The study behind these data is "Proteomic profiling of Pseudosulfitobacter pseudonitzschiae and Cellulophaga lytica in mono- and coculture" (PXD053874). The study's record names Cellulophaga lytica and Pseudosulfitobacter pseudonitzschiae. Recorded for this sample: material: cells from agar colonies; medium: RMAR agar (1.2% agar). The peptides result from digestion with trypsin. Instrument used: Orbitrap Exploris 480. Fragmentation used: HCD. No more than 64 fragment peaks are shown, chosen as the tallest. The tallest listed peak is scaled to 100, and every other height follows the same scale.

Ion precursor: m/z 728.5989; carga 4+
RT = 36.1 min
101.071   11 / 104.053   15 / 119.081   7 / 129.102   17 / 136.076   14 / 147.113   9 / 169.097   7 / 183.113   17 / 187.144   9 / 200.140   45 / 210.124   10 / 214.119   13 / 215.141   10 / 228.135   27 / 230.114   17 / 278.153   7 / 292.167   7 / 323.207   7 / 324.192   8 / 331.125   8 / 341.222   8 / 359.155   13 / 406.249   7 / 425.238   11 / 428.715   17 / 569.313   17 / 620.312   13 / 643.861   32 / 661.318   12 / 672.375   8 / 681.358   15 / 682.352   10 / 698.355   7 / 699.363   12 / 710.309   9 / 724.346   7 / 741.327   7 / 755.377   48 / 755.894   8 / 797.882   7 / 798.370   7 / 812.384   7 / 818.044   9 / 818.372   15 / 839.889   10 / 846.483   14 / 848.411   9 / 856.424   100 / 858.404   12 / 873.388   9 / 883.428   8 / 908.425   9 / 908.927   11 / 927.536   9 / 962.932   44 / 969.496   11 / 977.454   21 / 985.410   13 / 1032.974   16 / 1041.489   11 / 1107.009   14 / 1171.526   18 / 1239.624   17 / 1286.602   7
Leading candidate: QVITQEMQGMSHELTNDITGEYKMK 0.99
Modifications: none; Formula: C122H199N33O43S3; Theoretical neutral mass: 2910.3562 Da; Error: +3.5 ppm; Bond coverage: 15 of 24; Source protein: Cardiolipin synthetase (Celly_0166, F0RGH6); Protein positions: 41-65; Organism: Cellulophaga lytica; Precursor neutral mass: 2910.366 Da
Fragment assignments: 101.071 -> a1, 104.053 -> imm. M, 129.102 -> y1-H2O, 136.076 -> imm. Y, 147.113 -> y1, 187.144 -> int. IT-CO, 200.140 -> a2, 210.124 -> b2-H2O, 215.141 -> int. IT, 228.135 -> b2, 230.114 -> int. TQ, 278.153 -> y2, 292.167 -> int. YK, 323.207 -> b3-H2O, 324.192 -> b3-NH3, 331.125 -> int. TND, 341.222 -> b3, 359.155 -> int. TQE, 406.249 -> y3, 425.238 -> b4-NH3, 428.715 -> y7^2+, 569.313 -> y4, 681.358 -> b6-H2O, 682.352 -> b6-NH3, 698.355 -> y5, 699.363 -> b6, 724.346 -> precursor-NH3^4+, 741.327 -> b13-H2O^2+, 755.377 -> y6, 797.882 -> b14-H2O^2+, 798.370 -> b14-NH3^2+, 856.424 -> y7, 883.428 -> y15^2+, 962.932 -> b17-H2O^2+, 969.496 -> y8, 977.454 -> y17^2+, 1032.974 -> y18-NH3^2+, 1041.489 -> y18^2+, 1107.009 -> y19^2+, 1171.526 -> y20^2+